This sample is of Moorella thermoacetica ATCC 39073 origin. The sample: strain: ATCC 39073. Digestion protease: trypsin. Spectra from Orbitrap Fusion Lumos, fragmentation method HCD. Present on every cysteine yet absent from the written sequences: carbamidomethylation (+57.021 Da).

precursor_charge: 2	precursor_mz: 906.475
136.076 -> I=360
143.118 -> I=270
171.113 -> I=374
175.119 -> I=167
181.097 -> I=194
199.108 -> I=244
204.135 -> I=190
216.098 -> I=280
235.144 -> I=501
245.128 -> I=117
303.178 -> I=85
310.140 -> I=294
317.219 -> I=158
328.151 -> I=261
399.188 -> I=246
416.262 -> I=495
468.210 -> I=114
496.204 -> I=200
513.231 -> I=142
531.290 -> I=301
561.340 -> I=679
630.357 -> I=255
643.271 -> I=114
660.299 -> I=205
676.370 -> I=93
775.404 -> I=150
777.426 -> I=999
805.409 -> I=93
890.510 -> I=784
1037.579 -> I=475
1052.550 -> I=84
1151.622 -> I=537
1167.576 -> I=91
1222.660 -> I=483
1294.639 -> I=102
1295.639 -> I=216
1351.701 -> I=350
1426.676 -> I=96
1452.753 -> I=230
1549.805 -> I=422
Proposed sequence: YVPTEANFIFVDIQR [confident]
Mods: none; Chemical formula: C85H126N20O24; Cleavages seen: 13 of 14; Measured neutral mass: 1810.935 Da
Matched peaks: 777.426 y6; 890.510 y7; 1151.622 y9; 235.144 a2; 416.262 y3; 1222.660 y10; 1037.579 y8; 1549.805 y13; 136.076 immonium Y; 1351.701 y11; 531.290 y4; 310.140 int PTE-H2O; 328.151 int PTE; 630.357 y5; 399.188 int PTEA; 199.108 int PT; 1452.753 y12; 660.299 int PTEANF; 181.097 int PT-H2O; 175.119 y1; 775.404 y13^2; 513.231 int PTEAN; 245.128 b2-H2O; 303.178 y2
Likely also present: GISQMGADFVEDPFLGK, 2+, precursor 905.94. Ions: 171.113 b2; 204.135 y2; 317.219 y3; 561.340 y5; 676.370 y6; 805.409 y7; 1294.639 y12